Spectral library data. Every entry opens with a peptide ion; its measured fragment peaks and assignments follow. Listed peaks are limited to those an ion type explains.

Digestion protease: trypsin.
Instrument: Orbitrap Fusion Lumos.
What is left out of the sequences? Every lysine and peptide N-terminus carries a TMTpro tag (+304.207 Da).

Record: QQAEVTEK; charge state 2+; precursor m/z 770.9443
305.214 40 cleaved tag
329.146 4 internal-QAE
405.278 24 a1
433.273 94 b1
451.320 64 y1
533.337 8 a2
561.331 50 b2
580.363 28 y2
604.374 11 a3
632.367 38 b3
681.410 74 y3
733.415 12 a4
761.411 100 b4
780.477 33 y4
832.482 5 a5
860.479 61 b5
909.520 24 y5
961.529 16 b6
980.562 19 y6
1090.568 21 b7
1108.606 28 y7
Match probability: 99%

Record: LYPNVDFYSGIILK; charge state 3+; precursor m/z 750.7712
120.080 25 imm(F)
136.075 17 imm(Y)
212.102 6 internal-PN
305.215 4 cleaved tag
418.297 22 b1
426.196 29 internal-PNVD
451.319 55 y1
564.402 72 y2
573.262 5 internal-PNVDF
581.360 100 b2
677.485 54 y3
678.422 4 b3
790.577 5 y4
792.451 34 b4
847.596 6 y5
891.527 13 b5
934.623 11 y6
1006.547 62 b6
1153.621 17 b7
1154.623 17 b7 M+1
1460.731 6 b10
Match probability: 99%

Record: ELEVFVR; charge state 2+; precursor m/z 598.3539
120.080 35 imm(F)
175.118 76 y1
257.160 20 y2-NH3
274.186 8 y2
305.213 8 cleaved tag
342.201 6 internal-LEV
346.213 3 internal-VFV
376.185 3 internal-EVF
404.228 16 y3-NH3
406.261 13 a1
421.254 10 y3
434.256 45 b1
503.296 7 y4-NH3
520.322 73 y4
547.339 20 b2
648.387 7 a3
649.368 11 y5
676.383 100 b3
762.449 50 y6
775.451 89 b4
894.524 8 a5
922.519 53 b5
Match probability: 99%